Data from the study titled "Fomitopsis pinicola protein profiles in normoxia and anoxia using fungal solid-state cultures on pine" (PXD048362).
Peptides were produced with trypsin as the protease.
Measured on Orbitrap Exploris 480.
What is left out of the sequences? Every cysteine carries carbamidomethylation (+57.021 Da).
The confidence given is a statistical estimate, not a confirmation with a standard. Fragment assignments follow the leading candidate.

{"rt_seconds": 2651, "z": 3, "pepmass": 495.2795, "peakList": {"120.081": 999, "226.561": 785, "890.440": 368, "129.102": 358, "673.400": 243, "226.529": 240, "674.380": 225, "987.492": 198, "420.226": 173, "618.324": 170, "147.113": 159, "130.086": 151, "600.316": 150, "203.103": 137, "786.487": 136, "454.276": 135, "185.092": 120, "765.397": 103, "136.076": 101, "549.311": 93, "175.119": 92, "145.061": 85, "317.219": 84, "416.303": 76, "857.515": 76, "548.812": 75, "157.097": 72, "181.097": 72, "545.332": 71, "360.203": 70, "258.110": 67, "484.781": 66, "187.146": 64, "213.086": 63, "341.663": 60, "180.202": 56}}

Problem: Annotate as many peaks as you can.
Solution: {"y1": 147.113, "y3": 416.303, "y4": 545.332, "y5": 673.400, "y6": 786.487, "y7": 857.515, "b2": 258.110, "y1-H2O": 129.102, "y1-NH3": 130.086, "y8-NH3²⁺": 484.781, "y9-NH3²⁺": 548.812, "y9-NH3²⁺ isotope": 549.311}

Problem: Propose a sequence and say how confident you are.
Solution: QEIQQAIQELRK
Conf.: 99%
Lower-ranked matches: none found

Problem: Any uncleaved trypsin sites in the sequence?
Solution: Uncut after R11; total 1.